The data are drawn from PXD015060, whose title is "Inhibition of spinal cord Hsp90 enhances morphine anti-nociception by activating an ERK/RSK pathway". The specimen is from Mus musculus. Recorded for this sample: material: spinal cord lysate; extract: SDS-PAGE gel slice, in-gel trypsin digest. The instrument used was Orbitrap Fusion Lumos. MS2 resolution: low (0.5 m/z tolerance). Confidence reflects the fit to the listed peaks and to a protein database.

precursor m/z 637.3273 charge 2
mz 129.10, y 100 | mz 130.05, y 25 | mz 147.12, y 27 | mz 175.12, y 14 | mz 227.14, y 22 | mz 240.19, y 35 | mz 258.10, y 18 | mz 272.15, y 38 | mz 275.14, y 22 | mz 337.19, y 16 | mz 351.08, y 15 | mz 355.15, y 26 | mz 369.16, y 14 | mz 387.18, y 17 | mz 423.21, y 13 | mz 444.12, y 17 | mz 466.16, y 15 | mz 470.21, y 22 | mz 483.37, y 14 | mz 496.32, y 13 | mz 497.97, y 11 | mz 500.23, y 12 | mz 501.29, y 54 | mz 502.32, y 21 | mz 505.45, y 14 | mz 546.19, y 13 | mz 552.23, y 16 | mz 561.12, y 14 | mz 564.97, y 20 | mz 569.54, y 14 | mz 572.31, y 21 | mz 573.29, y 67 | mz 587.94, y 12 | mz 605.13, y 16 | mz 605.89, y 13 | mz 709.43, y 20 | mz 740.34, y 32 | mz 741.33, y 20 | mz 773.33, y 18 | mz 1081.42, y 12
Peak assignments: y1+ (147.12), y2+ (275.14), y4+ (501.29), y5+ (572.31), y7+ (740.34), y8++ (444.12), y10++ (573.29), b2+ (258.10), b3+ (387.18), b7+ (773.33), y1-H2O+ (129.10), y4-H2O+ (483.37), b2-H2O+ (240.19), b3-H2O+ (369.16), y4+ M+1 (502.32), y7+ M+1 (741.33)
Rank 1: KEEM(ox)PAAPEKK - 99%
Precursor mass error: +1.3 ppm; Share of listed intensity explained: 55%; Backbone bonds with an ion: 8 of 10; Species: Mus musculus; Order taken from the database: P5-A6, P8-E9